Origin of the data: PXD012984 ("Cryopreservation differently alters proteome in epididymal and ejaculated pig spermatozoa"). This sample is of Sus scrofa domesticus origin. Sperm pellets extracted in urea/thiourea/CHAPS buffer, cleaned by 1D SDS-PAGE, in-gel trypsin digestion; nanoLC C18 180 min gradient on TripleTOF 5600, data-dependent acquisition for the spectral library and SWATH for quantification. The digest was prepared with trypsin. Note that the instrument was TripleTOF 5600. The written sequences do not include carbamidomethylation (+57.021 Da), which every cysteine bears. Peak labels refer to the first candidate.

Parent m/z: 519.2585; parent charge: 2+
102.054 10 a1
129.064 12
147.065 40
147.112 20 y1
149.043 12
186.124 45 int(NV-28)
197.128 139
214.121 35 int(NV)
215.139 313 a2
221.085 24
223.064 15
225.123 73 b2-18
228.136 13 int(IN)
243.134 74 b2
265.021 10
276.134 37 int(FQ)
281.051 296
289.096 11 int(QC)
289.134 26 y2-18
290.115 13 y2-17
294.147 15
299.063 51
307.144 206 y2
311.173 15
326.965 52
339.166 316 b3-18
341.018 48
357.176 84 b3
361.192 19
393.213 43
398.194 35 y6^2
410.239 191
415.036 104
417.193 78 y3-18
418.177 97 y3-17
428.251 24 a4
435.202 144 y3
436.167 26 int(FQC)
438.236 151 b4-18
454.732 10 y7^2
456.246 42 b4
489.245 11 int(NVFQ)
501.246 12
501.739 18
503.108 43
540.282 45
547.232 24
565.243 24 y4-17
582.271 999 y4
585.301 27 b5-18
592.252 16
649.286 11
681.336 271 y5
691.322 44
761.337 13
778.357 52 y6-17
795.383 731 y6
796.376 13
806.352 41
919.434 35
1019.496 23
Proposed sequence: EINVFQCK 99%
Modifications: only the fixed ones; Molecular formula: C45H72N12O14S; Share of listed intensity explained: 74%; Bond coverage: 7 of 7; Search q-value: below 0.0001; Observed mass: 1036.502 Da; Stretches of unproven order: none